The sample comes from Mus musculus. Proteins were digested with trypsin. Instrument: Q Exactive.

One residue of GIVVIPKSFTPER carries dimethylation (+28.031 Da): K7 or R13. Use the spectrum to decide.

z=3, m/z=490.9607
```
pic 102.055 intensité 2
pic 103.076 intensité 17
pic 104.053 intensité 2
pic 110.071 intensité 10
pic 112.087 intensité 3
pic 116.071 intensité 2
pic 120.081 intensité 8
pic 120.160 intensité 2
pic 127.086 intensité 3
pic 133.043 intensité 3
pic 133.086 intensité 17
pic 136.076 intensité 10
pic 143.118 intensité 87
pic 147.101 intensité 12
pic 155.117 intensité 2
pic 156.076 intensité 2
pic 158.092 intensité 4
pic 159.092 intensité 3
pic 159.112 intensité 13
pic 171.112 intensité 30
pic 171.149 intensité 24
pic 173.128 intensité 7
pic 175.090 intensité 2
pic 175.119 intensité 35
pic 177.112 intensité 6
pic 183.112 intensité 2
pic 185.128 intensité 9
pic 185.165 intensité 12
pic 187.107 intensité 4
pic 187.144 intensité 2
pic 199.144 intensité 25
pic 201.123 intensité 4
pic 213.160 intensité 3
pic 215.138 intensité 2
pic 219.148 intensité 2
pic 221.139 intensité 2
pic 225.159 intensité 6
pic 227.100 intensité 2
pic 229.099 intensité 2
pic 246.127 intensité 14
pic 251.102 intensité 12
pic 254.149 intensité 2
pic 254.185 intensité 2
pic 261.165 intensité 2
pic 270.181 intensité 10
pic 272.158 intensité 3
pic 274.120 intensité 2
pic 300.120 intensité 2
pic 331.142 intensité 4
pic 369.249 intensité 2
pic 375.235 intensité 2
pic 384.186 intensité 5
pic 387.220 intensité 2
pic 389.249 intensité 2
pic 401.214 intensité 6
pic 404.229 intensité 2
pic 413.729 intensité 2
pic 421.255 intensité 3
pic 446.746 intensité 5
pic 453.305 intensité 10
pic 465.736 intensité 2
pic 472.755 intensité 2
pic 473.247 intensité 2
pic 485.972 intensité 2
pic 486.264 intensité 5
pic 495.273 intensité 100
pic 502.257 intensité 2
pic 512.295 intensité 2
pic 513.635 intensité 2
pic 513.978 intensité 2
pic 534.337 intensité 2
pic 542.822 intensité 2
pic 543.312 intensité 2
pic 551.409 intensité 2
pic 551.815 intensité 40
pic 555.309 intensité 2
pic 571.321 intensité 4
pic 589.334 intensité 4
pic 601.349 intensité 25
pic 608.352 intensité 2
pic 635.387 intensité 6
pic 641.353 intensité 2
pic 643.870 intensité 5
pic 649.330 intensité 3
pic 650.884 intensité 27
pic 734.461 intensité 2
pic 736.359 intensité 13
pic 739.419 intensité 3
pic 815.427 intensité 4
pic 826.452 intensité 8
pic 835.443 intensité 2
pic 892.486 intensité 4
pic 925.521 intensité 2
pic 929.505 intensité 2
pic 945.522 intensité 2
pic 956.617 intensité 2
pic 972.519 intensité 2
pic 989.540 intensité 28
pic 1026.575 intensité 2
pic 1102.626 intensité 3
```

GIVVIPK[+28.0313]SFTPER, modified at K7. The ion evidence from y(1) at 175.119, y(3) at 401.214 and y(6) at 736.359 matches a modified K7 and not a modification on R13.

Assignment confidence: 0.90
Interpreted peaks:
m/z 102.06: immonium E
m/z 112.09: immonium R-NH3
m/z 120.08: immonium F
m/z 143.12: a(2)
m/z 158.09: y(1)-NH3
m/z 171.11: b(2)
m/z 171.15: VV-CO internal
m/z 175.12: y(1)
m/z 185.17: IV-CO internal
m/z 199.14: VV internal
m/z 213.16: IV internal
m/z 254.19: PK[+28.0313] internal
m/z 270.18: b(3)
m/z 369.25: b(4)
m/z 384.19: y(3)-NH3
m/z 401.21: y(3)
m/z 446.75: y(7)^2+
m/z 486.26: y(8)-H2O^2+
m/z 495.27: y(8)^2+
m/z 502.26: y(4)
m/z 551.82: y(9)^2+
m/z 589.33: PK[+28.0313]SFT internal
m/z 601.35: y(10)^2+
m/z 649.33: y(5)
m/z 650.88: y(11)^2+
m/z 736.36: y(6)
m/z 892.49: y(7)
m/z 972.52: y(8)-NH3
m/z 989.54: y(8)
m/z 1102.63: y(9)